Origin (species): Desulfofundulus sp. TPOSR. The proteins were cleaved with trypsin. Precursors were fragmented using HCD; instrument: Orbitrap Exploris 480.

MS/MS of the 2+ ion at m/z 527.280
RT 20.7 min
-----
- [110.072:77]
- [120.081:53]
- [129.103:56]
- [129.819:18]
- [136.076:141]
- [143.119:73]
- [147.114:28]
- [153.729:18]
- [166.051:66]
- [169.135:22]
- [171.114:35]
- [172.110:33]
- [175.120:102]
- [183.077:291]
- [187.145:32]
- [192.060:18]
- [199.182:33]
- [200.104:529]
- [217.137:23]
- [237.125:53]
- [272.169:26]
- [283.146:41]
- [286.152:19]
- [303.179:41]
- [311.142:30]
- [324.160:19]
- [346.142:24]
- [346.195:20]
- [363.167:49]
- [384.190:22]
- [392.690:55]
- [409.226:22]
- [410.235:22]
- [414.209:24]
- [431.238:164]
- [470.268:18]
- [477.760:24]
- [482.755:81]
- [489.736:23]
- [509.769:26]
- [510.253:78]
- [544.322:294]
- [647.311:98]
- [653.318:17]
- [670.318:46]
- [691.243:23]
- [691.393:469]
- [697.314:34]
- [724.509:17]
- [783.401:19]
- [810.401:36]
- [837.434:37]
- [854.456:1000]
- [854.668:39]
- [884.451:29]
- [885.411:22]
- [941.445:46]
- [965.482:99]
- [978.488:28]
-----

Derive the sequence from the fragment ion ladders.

The neutral mass calculated from the precursor m/z 527.280 and charge 2+ is 1052.545 Da.

Stepping through the y ions from the C-terminus, beginning from water plus a proton (19.018):
y1 175.120: +156.102 = R
y2 303.179: +128.059 = Q
y3 431.238: +128.059 = Q
y4 544.322: +113.084 = L/I
y5 691.393: +147.071 = F
y6 854.456: +163.063 = Y
Remaining mass between the last y ion and MH+: 199.10 = possibly A + Q (order not shown)

For the b series, read from the N-terminus and start from a proton (1.007):
b2 200.104: +199.097 = possibly A + Q (order not shown)
b3 363.167: +163.063 = Y

Combined: (199.097 Da)YFLQQR. These steps give only the mass of each gap. L stands for leucine or isoleucine, which have the same mass.

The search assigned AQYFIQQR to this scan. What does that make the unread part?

199.097 Da is AQ, whose residues add up to 199.096.
Calculated mass 1052.540 Da; observed 1052.545 Da.

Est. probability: 99%
Annotated peaks: immonium F (120.081), immonium Y (136.076), a2 (172.110), y1 (175.120), b2-NH3 (183.077), b2 (200.104), int YF-CO (283.146), y2-NH3 (286.152), y2 (303.179), int YF (311.142), b3-NH3 (346.142), b3 (363.167), y3-NH3 (414.209), y3 (431.238), y4 (544.322), y5 (691.393), y6-NH3 (837.434), y6 (854.456), y7-NH3 (965.482)